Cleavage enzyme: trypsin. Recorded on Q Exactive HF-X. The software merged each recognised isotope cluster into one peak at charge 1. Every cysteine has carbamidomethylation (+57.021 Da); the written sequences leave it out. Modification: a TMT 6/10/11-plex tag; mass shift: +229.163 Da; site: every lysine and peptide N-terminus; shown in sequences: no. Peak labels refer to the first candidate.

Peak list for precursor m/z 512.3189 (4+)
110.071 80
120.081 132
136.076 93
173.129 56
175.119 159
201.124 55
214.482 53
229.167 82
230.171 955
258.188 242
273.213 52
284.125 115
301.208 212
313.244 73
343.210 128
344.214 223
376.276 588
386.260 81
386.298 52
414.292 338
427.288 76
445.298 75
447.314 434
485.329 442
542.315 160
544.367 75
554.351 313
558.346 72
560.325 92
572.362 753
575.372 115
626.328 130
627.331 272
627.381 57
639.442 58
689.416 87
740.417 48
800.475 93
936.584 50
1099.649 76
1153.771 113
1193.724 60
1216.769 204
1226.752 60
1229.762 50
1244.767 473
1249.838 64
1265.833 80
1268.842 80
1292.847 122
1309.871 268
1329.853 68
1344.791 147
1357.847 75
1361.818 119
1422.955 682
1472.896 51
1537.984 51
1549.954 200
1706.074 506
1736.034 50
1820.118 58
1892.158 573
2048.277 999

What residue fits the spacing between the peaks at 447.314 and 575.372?
That is a gap of 128.058, so it matches glutamine (Q) (residue mass 128.059).

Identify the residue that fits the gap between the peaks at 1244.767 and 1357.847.
The residue mass of leucine or isoleucine (L/I) is 113.084, which matches the gap of 113.080.

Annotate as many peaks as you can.
tag ion 230.171, a1 273.213, b1 301.208, y1 376.276, a2 386.298, b2 414.292, y2 447.314, b3 485.329, DSK-H2O internal 542.315, a4 544.367, b4-H2O 554.351, y3-NH3 558.346, DSK internal 560.325, b4 572.362, y3 575.372, y4 689.416, b6 800.475, a8 1216.769, b8-H2O 1226.752, y7-NH3 1229.762, b8 1244.767, a9 1329.853, y8-NH3 1344.791, b9 1357.847, y8 1361.818

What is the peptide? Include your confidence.
1. ALASIDSKLNQAK [0.99]

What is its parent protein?
Vinculin (VCL, P18206), residues 269 to 281.